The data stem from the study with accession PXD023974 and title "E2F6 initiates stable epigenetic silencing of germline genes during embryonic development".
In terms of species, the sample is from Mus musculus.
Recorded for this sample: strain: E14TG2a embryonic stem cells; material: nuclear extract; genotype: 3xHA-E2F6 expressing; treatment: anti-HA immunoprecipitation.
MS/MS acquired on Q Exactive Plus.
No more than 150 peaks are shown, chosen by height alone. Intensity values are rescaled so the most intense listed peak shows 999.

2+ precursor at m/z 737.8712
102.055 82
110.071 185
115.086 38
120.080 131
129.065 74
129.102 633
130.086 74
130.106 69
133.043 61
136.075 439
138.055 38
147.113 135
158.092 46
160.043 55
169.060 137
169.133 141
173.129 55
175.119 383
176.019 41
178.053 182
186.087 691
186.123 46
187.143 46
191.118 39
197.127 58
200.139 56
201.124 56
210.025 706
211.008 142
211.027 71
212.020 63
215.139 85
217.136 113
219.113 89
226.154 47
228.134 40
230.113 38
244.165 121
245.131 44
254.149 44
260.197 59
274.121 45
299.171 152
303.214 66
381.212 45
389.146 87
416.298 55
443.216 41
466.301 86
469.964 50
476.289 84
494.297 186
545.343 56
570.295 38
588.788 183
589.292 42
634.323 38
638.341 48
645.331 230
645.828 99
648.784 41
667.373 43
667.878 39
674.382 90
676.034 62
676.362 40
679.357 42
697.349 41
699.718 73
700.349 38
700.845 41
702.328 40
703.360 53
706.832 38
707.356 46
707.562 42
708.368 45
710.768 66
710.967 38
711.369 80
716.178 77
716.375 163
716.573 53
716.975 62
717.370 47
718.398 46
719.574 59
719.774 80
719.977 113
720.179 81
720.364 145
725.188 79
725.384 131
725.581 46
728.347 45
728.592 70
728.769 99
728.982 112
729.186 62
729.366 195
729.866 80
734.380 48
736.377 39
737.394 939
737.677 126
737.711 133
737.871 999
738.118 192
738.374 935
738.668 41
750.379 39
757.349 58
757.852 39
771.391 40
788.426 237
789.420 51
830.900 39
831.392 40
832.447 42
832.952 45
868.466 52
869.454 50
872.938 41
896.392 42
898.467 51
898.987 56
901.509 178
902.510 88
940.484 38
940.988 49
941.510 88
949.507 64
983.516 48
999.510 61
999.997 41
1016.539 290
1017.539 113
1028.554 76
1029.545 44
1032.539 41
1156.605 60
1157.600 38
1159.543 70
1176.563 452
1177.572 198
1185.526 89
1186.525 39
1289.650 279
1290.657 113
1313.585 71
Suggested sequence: GQLC(cam)DLNEELKR [very high, 99%]
PTMs: carbamidomethylation on C4; Formula: C60H103N19O22S; Calculated mass: 1473.7246 Da; Mass error: +2.2 ppm; Explained intensity: 39%; Cleavages seen: 10 of 11; From protein: Kinesin-like protein KIFC1 (Kifc1, Q9QWT9); Residues: 142-153; Neutral mass: 1473.728 Da; Residues whose order the peaks leave open: G1-Q2
Assigned peaks:
mz,ion
102.055,immonium E
133.043,immonium C(cam)
158.092,a2
169.060,b2-NH3
175.119,y1
186.087,b2
299.171,b3
303.214,y2
389.146,internal LC(cam)D
416.298,y3
545.343,y4
588.788,y9^2+
589.292,y9^2+ isotope
645.331,y10^2+
645.828,y10^2+ isotope
674.382,y5
700.349,y11-H2O^2+
700.845,y11-NH3^2+
737.871,precursor^2+
738.374,precursor^2+ isotope
788.426,y6
789.420,y6 isotope
901.509,y7
902.510,y7 isotope
999.510,y8-NH3
1016.539,y8
1017.539,y8 isotope
1159.543,y9-NH3
1176.563,y9
1177.572,y9 isotope
1289.650,y10
1290.657,y10 isotope